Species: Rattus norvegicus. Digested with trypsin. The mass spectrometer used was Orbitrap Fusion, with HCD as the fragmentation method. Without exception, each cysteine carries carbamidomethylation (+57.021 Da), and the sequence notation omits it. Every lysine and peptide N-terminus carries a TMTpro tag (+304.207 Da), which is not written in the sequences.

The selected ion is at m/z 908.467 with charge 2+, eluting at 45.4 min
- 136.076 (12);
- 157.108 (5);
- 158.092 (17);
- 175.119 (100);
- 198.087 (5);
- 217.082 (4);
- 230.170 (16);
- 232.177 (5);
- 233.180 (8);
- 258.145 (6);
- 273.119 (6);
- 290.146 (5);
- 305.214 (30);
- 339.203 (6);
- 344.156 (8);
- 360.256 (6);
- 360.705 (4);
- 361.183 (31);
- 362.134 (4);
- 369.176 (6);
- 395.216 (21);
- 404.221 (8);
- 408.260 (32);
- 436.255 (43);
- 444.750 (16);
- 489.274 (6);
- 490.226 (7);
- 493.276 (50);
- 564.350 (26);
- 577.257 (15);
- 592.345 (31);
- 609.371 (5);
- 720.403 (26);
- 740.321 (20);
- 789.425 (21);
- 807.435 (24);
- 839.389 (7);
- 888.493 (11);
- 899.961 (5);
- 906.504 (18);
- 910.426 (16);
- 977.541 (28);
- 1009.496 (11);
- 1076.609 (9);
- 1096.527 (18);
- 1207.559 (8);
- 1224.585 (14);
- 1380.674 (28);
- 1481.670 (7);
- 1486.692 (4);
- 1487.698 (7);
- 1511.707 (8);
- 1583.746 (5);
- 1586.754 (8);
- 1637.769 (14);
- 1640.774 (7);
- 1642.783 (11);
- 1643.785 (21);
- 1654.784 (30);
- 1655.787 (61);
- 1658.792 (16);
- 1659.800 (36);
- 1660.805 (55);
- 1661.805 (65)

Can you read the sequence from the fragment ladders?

For the precursor at m/z 908.467 in charge state 2+, the neutral mass is 1814.919 Da.

The y ions, taken from the C-terminus, build up from water plus a proton (19.018):
y1 175.119: +156.101 = R
y2 290.146: +115.027 = D
y3 361.183: +71.037 = A
y4 490.226: +129.043 = E
y5 577.257: +87.031 = S
y6 740.321: +163.064 = Y
y7 839.389: +99.068 = V
y8 910.426: +71.037 = A
y9 1009.496: +99.070 = V
y10 1096.527: +87.031 = S
y11 1224.585: +128.058 = Q
y(n) 1380.674: +156.089 = a gap that fits R, or G + V (order open)
Last y ion to whole peptide (MH+): 435.25 = M with the terminal +304.21

b series, read from the N-terminus, beginning at a proton (1.007):
b1 436.255: +435.248 = M with the terminal +304.21
b2 493.276: +57.021 = G
b3 592.345: +99.069 = V
b4 720.403: +128.058 = Q
b5 807.435: +87.032 = S
b6 906.504: +99.069 = V
b7 977.541: +71.037 = A
b8 1076.609: +99.068 = V

The matching peptide is MGVQSVAVYSEADR; 1814.916 Da is its calculated mass.

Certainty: secure
Peak labels: 175.12: y(1)+, 290.15: y(2)+, 361.18: y(3)+, 490.23: y(4)+, 577.26: y(5)+, 740.32: y(6)+, 839.39: y(7)+, 910.43: y(8)+, 1009.50: y(9)+, 1096.53: y(10)+, 1224.59: y(11)+, 1380.67: y(13)+, 436.26: b(1)+, 493.28: b(2)+, 592.35: b(3)+, 720.40: b(4)+, 807.44: b(5)+, 906.50: b(6)+, 977.54: b(7)+, 1076.61: b(8)+, 157.11: y(1)-H2O+, 158.09: y(1)-NH3+, 273.12: y(2)-NH3+, 344.16: y(3)-NH3+, 1207.56: y(11)-NH3+, 789.43: b(5)-H2O+, 888.49: b(6)-H2O+, 408.26: a(1)+, 564.35: a(3)+, 217.08: internal SE, 258.15: internal SVA, 136.08: Y immonium, 305.21: cleaved tag